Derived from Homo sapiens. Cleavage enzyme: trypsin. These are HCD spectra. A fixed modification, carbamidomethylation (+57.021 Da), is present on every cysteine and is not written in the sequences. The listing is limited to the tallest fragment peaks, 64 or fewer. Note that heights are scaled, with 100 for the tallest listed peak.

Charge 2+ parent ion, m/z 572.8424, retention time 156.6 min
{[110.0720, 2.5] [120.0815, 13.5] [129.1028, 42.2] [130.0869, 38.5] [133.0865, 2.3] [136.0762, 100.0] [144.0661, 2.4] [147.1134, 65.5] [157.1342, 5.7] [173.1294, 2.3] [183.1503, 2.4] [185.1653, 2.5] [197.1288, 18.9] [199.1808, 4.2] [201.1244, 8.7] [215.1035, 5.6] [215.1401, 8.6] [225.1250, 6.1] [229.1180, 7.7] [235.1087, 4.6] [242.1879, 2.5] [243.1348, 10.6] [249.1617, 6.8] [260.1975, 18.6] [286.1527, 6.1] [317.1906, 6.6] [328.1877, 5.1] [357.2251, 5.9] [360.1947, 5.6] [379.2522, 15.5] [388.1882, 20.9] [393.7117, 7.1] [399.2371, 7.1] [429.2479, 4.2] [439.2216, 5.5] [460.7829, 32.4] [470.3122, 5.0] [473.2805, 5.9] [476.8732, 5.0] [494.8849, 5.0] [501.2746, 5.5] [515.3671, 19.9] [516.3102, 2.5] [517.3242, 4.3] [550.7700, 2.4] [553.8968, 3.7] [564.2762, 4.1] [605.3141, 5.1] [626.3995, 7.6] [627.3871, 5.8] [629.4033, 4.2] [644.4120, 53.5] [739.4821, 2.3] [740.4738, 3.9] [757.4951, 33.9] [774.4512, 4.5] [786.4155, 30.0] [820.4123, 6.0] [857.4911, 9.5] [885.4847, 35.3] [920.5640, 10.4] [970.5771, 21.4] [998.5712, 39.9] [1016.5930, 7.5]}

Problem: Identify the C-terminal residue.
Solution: K (lysine).

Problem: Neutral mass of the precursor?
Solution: By the relation M = (m/z − 1.00728) × 2, M is 1143.670 Da.

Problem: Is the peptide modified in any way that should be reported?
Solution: Yes (cyclisation to pyroglutamate on the N-terminus).

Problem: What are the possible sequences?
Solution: {"[-17.0265]-QLYLERVLK": "99%"}

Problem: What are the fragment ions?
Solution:
y(1)-H2O: 129.1028
y(1)-NH3: 130.0869
immonium Y: 136.0762
y(1): 147.1134
a(2): 197.1288
internal LE-CO: 215.1401
b(2): 225.1250
y(2)-H2O: 242.1879
internal LE: 243.1348
y(2): 260.1975
internal ER: 286.1527
a(3): 360.1947
y(6)(2+): 379.2522
b(3): 388.1882
b(6)(2+): 393.7117
internal LER: 399.2371
y(7)(2+): 460.7829
a(4): 473.2805
b(4): 501.2746
y(4): 515.3671
y(8)(2+): 517.3242
y(5)-H2O: 626.3995
y(5)-NH3: 627.3871
y(5): 644.4120
y(6)-H2O: 739.4821
y(6)-NH3: 740.4738
y(6): 757.4951
b(6): 786.4155
a(7): 857.4911
b(7): 885.4847
y(7): 920.5640
a(8): 970.5771
b(8): 998.5712

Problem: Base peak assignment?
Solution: The peak at m/z 136.0762 comes from immonium Y, that is, the immonium ion of tyrosine.

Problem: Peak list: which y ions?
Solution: y1, y2, y4, y5, y6, y7 and y8.

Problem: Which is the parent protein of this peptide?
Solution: Actin-related protein 2 (ACTR2, P61160), residues 323 to 331.

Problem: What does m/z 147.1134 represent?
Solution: The identity of the m/z 147.1134 peak is y(1): the last residue (K), charge 1+.